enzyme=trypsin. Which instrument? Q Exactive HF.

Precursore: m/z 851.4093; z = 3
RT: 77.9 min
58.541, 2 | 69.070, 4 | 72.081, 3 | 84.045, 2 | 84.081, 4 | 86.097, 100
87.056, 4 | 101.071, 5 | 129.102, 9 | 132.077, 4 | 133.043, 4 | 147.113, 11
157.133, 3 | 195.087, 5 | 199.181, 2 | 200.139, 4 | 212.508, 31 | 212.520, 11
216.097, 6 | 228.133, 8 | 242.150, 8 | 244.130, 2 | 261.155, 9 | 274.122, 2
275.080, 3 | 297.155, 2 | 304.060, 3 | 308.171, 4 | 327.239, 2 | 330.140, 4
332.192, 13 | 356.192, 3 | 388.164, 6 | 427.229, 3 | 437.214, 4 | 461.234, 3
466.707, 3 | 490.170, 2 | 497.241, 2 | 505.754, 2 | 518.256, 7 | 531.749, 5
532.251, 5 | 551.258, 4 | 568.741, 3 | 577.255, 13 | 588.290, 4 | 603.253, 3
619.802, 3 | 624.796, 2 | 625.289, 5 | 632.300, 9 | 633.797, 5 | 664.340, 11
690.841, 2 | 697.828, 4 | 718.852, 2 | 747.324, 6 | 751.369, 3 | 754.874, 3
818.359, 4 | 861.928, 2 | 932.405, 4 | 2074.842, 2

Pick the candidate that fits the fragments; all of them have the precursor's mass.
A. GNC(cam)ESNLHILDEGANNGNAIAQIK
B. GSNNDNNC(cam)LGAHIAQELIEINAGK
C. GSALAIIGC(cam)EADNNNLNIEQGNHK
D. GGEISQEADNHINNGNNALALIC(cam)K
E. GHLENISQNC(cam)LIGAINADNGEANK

E

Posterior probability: 99%
Fragment annotation:
* 86.097 = L/I immonium
* 332.192 = y3+
* 577.255 = b10++
* 147.113 = y1+
* 664.340 = b6+
* 129.102 = y1-H2O+
* 261.155 = y2+
* 632.300 = y6+
* 228.133 = int. NI
* 242.150 = int. IGA
* 518.256 = y5+
* 747.324 = y7+
* 388.164 = int. NC(cam)L
* 216.097 = int. SQ
* 625.289 = b11-NH3++
* 195.087 = b2+
* 101.071 = Q immonium
* 633.797 = b11++
* 308.171 = b3+
* 551.258 = b5+
* 330.140 = int. SQN
* 133.043 = C(cam) immonium
* 87.056 = N immonium
* 818.359 = y8+
* 200.139 = int. NI-CO
* 932.405 = y9+
* 437.214 = b4+
* 84.081 = K-NH3 immonium
* 356.192 = int. GAIN
* 275.080 = int. NC(cam)
* 568.741 = b10-NH3++
* 461.234 = y4+
* 751.369 = b7+
* 466.707 = y9++
* 490.170 = int. SQNC(cam)
* 718.852 = b13++
* 497.241 = b9++
* 84.045 = E-H2O immonium
* 244.130 = y2-NH3+
* 624.796 = b11-H2O++
* 274.122 = int. C(cam)L